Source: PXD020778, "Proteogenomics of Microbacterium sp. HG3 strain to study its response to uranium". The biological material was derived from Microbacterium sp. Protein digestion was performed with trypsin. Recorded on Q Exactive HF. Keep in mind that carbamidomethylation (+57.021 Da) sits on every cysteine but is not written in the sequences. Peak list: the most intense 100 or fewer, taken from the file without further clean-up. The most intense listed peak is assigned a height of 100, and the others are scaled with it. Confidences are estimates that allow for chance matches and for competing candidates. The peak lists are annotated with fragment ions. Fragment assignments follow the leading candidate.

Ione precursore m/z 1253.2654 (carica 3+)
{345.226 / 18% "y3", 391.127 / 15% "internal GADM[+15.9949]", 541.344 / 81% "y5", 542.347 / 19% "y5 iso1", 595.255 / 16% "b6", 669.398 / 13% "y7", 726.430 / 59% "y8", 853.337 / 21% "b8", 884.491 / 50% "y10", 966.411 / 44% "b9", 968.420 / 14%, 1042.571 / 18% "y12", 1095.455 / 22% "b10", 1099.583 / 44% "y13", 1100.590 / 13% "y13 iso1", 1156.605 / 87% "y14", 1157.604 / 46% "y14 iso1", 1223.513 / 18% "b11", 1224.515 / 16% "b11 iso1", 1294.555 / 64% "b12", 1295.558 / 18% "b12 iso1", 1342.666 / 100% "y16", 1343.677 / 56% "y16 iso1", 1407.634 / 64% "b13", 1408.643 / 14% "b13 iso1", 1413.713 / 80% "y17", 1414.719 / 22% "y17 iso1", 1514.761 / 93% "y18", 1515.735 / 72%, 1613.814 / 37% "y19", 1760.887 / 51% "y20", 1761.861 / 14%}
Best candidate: AAEDHAEEIEQALTGADM[+15.9949]VFVTAGEGGGTGTGGAPVVAR
Probability: 0.99
Alternative assignments: none in contention
Modifications: oxidation on M18
Molecular formula: C157H249N45O60S
Calculated mass: 3756.7537 Da
Intensity explained: 92%
Cleavages seen: 20 of 38
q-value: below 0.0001
Protein: Cell division protein FtsZ (ftsZ, A0ACD4BA80)
Residues: 78-116
Residues the ladder does not order: A1-A6, T14-V19, G24-E25, G28-T29, G30-T31, G33-A34, P35-V36, V37-R39